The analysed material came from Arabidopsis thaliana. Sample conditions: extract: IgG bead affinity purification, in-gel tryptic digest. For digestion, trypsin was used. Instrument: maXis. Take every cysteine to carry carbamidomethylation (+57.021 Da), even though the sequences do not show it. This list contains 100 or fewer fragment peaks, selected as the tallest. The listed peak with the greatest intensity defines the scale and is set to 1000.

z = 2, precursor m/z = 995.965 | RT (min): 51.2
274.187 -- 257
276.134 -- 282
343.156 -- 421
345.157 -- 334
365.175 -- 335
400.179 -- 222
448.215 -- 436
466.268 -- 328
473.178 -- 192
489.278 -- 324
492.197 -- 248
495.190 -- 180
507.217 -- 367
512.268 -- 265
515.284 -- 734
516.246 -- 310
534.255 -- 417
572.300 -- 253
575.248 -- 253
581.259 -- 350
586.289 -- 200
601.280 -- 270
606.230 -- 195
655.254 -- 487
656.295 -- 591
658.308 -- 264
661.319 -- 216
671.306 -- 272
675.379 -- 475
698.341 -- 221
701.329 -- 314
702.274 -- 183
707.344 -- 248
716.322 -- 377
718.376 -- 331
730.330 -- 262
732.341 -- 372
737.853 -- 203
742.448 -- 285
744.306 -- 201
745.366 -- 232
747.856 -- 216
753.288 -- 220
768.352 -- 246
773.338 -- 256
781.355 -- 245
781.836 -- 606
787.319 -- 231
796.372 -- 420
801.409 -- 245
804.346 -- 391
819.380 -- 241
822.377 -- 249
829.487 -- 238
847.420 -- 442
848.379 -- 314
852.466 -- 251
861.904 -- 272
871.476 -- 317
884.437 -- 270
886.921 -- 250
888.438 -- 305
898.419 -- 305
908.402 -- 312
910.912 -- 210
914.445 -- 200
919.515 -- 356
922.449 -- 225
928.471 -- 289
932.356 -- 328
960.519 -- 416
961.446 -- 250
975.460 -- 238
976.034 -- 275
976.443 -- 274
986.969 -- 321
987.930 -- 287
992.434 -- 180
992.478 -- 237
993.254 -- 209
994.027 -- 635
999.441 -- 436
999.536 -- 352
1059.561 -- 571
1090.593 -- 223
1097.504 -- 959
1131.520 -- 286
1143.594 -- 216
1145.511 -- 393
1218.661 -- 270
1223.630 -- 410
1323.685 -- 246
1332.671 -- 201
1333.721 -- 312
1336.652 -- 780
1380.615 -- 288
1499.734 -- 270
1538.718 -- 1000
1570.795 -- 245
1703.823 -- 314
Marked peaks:
y5 534.255
y7 718.376
y8 847.420
y9 960.519
y10 1059.561
y12 1336.652
y13 1499.734
y14 1570.795
y16(2+) 886.921
b5 492.197
b6 655.254
b8 932.356
y5-H2O 516.246
precursor-H2O(2+) 986.969
Proposed sequence: MSAMAYNYVLEALSENGK
Conf.: 99%
Elemental formula: C86H135N21O29S2
Share of listed intensity explained: 17%
Backbone bonds with an ion: 9 of 17
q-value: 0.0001
Residues the ladder does not order: M1-S2, A3-M4, N7-Y8, A12-L13, S14-K18